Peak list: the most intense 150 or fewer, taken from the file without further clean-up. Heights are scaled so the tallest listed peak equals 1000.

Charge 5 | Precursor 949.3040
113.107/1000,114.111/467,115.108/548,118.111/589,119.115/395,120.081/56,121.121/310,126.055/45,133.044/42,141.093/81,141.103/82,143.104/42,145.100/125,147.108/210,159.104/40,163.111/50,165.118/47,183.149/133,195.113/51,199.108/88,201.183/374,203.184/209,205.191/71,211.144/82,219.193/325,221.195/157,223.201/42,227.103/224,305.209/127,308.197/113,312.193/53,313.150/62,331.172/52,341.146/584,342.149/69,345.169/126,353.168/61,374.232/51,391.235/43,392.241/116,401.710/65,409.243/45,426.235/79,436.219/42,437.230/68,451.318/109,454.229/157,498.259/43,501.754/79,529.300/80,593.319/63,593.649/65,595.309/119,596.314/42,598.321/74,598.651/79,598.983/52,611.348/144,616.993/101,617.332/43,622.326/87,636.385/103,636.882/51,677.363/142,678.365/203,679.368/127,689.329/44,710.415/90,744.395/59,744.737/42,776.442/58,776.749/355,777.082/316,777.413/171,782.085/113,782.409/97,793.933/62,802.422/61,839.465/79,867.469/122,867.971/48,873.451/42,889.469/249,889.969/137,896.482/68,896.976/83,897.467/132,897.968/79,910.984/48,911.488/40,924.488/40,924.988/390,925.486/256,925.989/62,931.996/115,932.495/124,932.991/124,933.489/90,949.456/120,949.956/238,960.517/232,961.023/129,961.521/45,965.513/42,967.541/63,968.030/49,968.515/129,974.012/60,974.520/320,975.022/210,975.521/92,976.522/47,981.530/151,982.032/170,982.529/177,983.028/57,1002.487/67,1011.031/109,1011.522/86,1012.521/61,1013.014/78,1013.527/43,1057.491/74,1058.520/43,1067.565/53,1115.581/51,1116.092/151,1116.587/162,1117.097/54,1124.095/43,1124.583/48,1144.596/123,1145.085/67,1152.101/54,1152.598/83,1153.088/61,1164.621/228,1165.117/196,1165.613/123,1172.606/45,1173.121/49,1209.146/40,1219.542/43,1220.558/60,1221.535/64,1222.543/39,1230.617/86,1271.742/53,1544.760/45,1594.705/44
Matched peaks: 113.107 is reporter ion, 118.111 is reporter ion, 341.146 is internal PEN, 115.108 is reporter ion, 114.111 is reporter ion, 119.115 is reporter ion, 924.988 is b11^2, 776.749 is y15^3, 777.082 is y15^3 M+1, 121.121 is reporter ion, 925.486 is b11^2 M+1, 889.469 is b10^2, 960.517 is y11^2, 1164.621 is y15^2, 1165.117 is y15^2 M+1, 982.529 is b12^2 M+2, 777.413 is y15^3 M+2, 982.032 is b12^2 M+1, 1116.587 is y14^2 M+1, 454.229 is internal IPEN, 1116.092 is y14^2, 981.530 is b12^2, 889.969 is b10^2 M+1, 961.023 is y11^2 M+1, 305.209 is intact tag, 345.169 is b3^2, 1165.613 is y15^2 M+2, 867.469 is y9^2, 595.309 is internal PPLTAD, 392.241 is b1, 308.197 is internal LPP, 451.318 is y1, 1011.031 is y12^2, 636.385 is y5^2, 616.993 is b11^3, 1230.617 is b8, 529.300 is b2, 501.754 is b6^2, 839.465 is y4, 342.149 is internal PEN M+1, 437.230 is b5^2, 1002.487 is b6, 401.710 is b4^2, 593.649 is b10^3 M+1, 593.319 is b10^3, 925.989 is b11^2 M+2, 793.933 is y8^2, 802.422 is b4, 744.395 is y14^3, 776.442 is internal VEK[iTRAQ8plex]D, 983.028 is b12^2 M+3, 1117.097 is y14^2 M+2, 1271.742 is y5, 312.193 is internal PLT, 1067.565 is y13^2, 636.882 is y5^2 M+1, 867.971 is y9^2 M+1, 409.243 is internal PPLT, 961.521 is y11^2 M+2, 689.329 is b3, 617.332 is b11^3 M+1, 133.044 is C(cam) immonium, 965.513 is b21^3, 873.451 is b5, 596.314 is internal PPLTAD M+1
Leading candidate: [iTRAQ8plex]-SHC[Carbamidomethyl]IAEVEK[iTRAQ8plex]DAIPENLPPLTADFAEDK[iTRAQ8plex]DVC[Propionamide]K[iTRAQ8plex], 0.70

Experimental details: The sample was prepared from Capra hircus. Recorded for this sample: strain: Anhui white goat; material: ovary; itraq mix: prepubertal and pubertal ovaries. Digestion of the proteins employed trypsin. The instrument was Q Exactive HF.